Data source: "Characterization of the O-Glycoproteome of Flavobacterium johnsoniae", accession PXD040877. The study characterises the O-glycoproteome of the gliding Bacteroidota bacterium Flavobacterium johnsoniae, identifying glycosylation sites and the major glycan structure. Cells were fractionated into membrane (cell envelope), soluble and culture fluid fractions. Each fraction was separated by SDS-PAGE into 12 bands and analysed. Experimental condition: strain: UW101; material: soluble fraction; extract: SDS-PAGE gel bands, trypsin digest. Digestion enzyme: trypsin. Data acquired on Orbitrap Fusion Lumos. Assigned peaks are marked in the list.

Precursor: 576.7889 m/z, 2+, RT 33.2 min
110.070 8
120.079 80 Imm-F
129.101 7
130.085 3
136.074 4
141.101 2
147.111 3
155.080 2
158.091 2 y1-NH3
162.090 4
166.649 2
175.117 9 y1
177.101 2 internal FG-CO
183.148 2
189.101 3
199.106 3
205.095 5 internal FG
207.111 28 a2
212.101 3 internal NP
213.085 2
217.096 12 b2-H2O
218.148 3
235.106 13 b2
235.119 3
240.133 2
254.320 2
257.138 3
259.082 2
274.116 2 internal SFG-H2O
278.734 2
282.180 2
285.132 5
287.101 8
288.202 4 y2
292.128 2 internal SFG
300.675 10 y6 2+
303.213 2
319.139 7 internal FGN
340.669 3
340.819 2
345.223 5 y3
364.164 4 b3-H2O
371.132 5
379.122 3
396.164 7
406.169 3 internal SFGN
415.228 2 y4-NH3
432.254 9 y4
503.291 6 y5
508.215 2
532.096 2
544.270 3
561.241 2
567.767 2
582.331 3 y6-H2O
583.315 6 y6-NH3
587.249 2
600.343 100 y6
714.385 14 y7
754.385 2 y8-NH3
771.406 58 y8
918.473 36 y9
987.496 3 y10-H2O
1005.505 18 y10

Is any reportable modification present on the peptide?
No, nothing to report.

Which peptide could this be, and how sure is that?
FSFGNPASGLR 99%